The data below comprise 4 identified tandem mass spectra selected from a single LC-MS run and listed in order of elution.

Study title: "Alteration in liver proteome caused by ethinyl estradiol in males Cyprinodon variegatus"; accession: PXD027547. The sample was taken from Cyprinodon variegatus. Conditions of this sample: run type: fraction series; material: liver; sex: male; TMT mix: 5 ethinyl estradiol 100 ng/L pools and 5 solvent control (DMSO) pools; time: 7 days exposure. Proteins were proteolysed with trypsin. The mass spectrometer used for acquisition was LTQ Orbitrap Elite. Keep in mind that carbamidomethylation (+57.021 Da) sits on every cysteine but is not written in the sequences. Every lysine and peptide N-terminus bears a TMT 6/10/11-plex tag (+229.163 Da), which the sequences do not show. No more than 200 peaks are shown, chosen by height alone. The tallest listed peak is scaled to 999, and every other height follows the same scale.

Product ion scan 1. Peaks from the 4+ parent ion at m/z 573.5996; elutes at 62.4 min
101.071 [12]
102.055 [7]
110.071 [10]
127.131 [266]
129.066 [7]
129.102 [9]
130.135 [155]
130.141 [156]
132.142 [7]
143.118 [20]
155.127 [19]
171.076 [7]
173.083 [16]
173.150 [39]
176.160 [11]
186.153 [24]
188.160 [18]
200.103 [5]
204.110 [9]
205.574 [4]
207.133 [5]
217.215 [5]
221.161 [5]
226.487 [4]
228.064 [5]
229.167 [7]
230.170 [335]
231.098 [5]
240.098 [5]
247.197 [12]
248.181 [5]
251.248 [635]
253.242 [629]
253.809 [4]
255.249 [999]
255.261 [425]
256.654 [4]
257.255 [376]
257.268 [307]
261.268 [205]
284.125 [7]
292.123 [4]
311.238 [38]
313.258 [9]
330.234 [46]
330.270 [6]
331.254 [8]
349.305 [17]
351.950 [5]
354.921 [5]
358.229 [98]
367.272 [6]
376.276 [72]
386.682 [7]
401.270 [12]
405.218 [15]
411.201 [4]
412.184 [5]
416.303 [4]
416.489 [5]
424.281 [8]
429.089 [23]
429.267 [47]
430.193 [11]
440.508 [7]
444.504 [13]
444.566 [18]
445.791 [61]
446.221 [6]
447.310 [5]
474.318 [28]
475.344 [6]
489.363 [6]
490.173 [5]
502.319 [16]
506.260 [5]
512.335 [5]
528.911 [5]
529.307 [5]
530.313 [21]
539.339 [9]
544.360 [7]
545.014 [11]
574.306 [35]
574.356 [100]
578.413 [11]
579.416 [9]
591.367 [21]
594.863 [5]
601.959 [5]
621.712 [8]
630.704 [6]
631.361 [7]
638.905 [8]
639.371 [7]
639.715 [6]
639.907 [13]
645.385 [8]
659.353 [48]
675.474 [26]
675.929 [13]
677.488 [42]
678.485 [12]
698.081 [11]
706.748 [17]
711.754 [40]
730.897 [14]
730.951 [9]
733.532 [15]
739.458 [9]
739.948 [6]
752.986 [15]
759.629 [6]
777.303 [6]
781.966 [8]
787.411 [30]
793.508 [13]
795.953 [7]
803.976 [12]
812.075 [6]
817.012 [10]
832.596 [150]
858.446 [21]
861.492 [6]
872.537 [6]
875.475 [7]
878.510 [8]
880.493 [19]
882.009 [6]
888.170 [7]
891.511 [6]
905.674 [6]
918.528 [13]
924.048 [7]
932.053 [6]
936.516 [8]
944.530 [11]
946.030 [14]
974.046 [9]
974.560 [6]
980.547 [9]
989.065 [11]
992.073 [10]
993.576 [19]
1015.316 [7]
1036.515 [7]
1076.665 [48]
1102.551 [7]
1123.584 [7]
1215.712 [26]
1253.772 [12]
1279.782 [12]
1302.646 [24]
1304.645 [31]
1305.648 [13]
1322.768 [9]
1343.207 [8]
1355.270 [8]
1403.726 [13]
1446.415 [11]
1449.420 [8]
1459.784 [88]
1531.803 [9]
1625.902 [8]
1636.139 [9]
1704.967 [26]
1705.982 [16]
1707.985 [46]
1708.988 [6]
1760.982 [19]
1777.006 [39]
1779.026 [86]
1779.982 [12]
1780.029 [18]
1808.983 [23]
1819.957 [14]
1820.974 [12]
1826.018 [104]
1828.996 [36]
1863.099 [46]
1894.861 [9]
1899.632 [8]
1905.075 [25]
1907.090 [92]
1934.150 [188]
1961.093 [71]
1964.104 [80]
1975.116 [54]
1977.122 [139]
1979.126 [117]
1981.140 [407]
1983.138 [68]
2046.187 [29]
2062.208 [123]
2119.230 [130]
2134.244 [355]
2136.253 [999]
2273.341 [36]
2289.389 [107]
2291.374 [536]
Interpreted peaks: y1 +K at 376.276; y2 +K at 733.532; y2(2+) at 367.272; y3 +V at 832.596; y4(2+) +D at 474.318; y5 +E at 1076.665; y7(2+) +AK at 752.986; y7(3+) at 502.319; y8(2+) +Q at 817.012; y8(3+) at 545.014; y10 +TE at 1863.099; y10(2+) at 932.053; y10(3+) at 621.712; y11 +A at 1934.150; y11(3+) at 645.385; b1 +Q at 358.229; b2 +A at 429.267; b3 +T at 530.313; b4 +E at 659.353; b5 +Q at 787.411; b6 +A at 858.446; b7 +K at 1215.712; b9 +ED at 1459.784; b11(3+) +VK at 639.371; y9-18(2+) at 872.537; a1 at 330.234; a2 at 401.270; a4 at 631.361; prec at 2291.374; imm. Q at 101.071; imm. E at 102.055; intact tag at 230.170; tag reporter at 127.131; tag reporter at 130.135; tag reporter at 130.141
Candidate: QATEQAKEDVKK (highly likely, 90%)
Error: +1.1 ppm; Organism: Cyprinodon variegatus

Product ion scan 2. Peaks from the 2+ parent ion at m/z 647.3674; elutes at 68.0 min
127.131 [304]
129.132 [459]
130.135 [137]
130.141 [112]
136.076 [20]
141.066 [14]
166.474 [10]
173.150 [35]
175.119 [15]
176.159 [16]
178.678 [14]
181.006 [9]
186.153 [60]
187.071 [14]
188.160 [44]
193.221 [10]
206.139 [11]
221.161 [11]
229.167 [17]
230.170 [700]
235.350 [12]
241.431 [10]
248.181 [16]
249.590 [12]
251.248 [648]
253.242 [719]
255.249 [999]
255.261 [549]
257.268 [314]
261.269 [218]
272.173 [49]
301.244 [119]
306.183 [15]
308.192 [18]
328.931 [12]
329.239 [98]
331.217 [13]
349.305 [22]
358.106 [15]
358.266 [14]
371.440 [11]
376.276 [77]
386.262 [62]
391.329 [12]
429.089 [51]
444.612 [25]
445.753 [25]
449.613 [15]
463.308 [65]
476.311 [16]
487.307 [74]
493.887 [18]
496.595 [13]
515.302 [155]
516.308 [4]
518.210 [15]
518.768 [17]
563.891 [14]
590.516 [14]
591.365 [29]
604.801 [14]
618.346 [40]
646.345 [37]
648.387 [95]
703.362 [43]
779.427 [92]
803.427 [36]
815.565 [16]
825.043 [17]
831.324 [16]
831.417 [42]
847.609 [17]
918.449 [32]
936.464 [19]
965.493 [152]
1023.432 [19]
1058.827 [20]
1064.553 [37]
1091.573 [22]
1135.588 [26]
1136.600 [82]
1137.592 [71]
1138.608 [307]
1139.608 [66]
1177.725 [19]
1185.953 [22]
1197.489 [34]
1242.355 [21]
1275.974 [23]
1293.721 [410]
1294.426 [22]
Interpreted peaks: y1 +K at 376.276; y2 +S at 463.308; y3 +Q at 591.365; y5 +MG at 779.427; y7 +GE at 965.493; b1 +V at 329.239; b2 +G at 386.262; b3 +E at 515.302; b5 +MG at 703.362; b6 +Q at 831.417; b7 +S at 918.449; a1 at 301.244; a2 at 358.266; a3 at 487.307; a6 at 803.427; prec at 1293.721; intact tag at 230.170; tag reporter at 127.131; tag reporter at 129.132; tag reporter at 130.135; tag reporter at 130.141; b3 isotope at 516.308
Candidate: VGEMGQSK (highly likely, 90%)
Error: +3.0 ppm; Organism: Cyprinodon variegatus

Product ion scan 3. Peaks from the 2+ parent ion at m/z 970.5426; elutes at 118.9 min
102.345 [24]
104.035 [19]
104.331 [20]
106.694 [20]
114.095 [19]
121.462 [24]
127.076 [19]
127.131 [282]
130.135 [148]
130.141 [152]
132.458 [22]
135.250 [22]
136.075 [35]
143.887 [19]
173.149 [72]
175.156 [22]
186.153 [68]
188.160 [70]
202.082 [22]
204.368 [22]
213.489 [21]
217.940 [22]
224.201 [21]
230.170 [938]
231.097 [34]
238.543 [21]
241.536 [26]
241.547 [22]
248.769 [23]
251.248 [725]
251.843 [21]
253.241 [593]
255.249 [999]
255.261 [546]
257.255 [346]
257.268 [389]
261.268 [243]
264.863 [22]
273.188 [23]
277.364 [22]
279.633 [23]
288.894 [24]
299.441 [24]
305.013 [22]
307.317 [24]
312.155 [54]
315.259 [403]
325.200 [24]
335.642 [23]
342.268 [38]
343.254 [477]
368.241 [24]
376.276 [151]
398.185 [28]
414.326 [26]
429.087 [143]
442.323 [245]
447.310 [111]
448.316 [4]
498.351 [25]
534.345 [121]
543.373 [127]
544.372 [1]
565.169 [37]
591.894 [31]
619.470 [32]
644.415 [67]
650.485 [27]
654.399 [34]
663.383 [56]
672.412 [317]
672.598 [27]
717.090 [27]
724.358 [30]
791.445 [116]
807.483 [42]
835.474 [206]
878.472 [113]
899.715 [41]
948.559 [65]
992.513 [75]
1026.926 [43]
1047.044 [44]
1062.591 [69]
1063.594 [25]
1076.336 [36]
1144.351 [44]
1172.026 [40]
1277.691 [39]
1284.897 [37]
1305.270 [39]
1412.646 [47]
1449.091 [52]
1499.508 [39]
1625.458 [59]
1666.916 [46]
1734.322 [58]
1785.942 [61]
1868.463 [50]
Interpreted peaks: y1 +K at 376.276; y2 +A at 447.310; y3 +S at 534.345; y4 +E at 663.383; y5 +Q at 791.445; y6 +S at 878.472; y7 +N at 992.513; b1 +I at 343.254; b2 +V at 442.323; b3 +T at 543.373; b4 +E at 672.412; b5 +Y at 835.474; b6 +L at 948.559; b7 +N at 1062.591; b9 +SQ at 1277.691; b4-18 at 654.399; a1 at 315.259; a2 at 414.326; a4 at 644.415; a5 at 807.483; imm. Y at 136.075; intact tag at 230.170; tag reporter at 127.131; tag reporter at 130.135; tag reporter at 130.141; y2 isotope at 448.316; b3 isotope at 544.372; b7 isotope at 1063.594
Candidate: IVTEYLNSQESAK (almost certain, 99%)
Error: +2.0 ppm; Organism: Cyprinodon variegatus

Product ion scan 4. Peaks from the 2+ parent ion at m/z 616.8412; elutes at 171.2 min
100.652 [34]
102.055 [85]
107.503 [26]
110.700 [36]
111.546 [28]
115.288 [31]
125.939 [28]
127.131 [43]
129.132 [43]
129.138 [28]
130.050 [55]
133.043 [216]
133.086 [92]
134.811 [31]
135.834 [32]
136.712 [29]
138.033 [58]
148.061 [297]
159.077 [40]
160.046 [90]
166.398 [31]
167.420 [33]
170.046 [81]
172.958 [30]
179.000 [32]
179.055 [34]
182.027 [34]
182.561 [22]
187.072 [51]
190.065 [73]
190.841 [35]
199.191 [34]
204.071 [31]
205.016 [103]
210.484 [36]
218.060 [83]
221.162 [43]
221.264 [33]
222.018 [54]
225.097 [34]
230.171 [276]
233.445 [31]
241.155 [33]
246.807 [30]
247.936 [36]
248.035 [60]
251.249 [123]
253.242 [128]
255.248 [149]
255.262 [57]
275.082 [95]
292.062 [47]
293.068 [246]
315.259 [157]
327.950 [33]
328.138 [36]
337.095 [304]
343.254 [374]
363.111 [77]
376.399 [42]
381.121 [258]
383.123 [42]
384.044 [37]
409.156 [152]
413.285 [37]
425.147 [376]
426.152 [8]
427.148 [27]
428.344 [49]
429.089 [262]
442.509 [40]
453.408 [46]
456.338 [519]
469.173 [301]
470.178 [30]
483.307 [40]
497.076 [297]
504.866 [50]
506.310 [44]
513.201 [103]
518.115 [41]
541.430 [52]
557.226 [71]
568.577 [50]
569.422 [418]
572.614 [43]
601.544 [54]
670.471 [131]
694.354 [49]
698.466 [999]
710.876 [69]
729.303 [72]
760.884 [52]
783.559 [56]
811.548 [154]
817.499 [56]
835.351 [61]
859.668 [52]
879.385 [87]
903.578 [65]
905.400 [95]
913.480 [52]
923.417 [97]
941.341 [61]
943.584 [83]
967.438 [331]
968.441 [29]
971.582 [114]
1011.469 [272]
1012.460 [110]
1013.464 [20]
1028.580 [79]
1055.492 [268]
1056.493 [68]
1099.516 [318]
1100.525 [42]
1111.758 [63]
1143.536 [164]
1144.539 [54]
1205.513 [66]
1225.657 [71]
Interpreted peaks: y1 +E at 148.061; b1 +I at 343.254; b2 +L at 456.338; b3 +L at 569.422; b4 +E at 698.466; b5 +L at 811.548; b6 +C at 971.582; y1-18 at 130.050; y2-18 at 187.072; a1 at 315.259; a2 at 428.344; a3 at 541.430; a4 at 670.471; a5 at 783.559; a6 at 943.584; int CGG at 275.082; imm. E at 102.055; imm. C(cam) at 133.043; intact tag at 230.171; tag reporter at 127.131; tag reporter at 129.132; tag reporter at 129.138
Candidate: ILLELCGGE (almost certain, 99%)
Error: -0.5 ppm